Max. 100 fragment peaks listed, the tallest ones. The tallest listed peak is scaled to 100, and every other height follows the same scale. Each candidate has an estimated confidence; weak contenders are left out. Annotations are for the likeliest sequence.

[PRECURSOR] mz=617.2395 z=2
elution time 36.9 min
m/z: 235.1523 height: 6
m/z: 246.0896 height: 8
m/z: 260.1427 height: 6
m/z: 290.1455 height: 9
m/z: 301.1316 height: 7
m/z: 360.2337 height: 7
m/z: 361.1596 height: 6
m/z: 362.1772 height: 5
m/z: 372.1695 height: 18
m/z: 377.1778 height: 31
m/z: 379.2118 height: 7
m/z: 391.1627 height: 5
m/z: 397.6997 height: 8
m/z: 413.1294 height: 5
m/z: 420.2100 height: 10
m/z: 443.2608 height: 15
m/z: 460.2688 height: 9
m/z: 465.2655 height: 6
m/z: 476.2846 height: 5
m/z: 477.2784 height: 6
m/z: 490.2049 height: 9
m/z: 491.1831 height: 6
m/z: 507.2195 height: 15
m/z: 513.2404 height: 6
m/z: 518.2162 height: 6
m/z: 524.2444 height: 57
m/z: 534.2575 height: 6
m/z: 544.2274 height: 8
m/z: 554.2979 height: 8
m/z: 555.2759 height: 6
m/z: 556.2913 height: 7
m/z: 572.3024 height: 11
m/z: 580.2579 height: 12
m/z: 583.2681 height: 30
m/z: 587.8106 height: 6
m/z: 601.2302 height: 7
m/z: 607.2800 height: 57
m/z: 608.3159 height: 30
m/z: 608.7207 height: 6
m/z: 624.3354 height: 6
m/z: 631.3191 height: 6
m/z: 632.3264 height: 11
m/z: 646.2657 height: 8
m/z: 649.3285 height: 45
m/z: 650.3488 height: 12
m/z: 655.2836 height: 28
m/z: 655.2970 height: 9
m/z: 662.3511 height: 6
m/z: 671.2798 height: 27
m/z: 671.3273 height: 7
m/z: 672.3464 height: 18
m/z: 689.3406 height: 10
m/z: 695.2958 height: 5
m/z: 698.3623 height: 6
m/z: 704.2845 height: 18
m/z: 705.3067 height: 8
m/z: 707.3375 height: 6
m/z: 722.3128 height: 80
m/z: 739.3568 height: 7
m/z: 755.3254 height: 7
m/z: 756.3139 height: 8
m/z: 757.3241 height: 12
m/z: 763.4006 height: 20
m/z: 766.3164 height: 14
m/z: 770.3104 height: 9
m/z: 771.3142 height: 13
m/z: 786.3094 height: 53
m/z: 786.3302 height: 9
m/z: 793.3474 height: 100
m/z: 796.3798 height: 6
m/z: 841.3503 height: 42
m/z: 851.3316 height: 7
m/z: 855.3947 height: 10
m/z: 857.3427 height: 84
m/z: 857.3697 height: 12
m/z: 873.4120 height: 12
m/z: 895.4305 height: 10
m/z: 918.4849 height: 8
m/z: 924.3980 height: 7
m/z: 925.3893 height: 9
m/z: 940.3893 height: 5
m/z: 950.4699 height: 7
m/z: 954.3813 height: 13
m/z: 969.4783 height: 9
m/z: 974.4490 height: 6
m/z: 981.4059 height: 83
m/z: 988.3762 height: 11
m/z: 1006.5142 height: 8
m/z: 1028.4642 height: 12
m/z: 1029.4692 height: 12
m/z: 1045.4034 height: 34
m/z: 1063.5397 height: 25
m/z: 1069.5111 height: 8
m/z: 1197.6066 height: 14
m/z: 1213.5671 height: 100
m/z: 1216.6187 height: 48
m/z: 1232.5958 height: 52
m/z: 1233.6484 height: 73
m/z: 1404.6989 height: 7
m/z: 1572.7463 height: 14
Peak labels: y7-CH4SO at 793.3474, y7 at 857.3427, y9-CH4SO at 981.4059, y6-CH4SO at 722.3128, y4 at 524.2444, y5-CH4SO at 607.2800, y6 at 786.3094, y9 at 1045.4034, y3 at 377.1778, y5 at 671.2798, y4-NH3 at 507.2195, y8 at 988.3762, y2 at 290.1455, b3 at 246.0896, prec-NH3++ at 608.7207
Best hit: GMGMADM(ox)FSDR
Posterior probability: 95%
Alternative assignments: none
Mods: oxidation on M7 | Calculated mass: 1232.4624 Da | Mass error: +1.6 ppm | Bonds covered: 8 of 10 | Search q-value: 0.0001 | Residues the ladder does not order: G1-M2, D10-R11

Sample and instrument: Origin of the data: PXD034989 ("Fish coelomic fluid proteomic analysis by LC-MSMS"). Proteins were digested with trypsin. Source instrument: timsTOF Pro.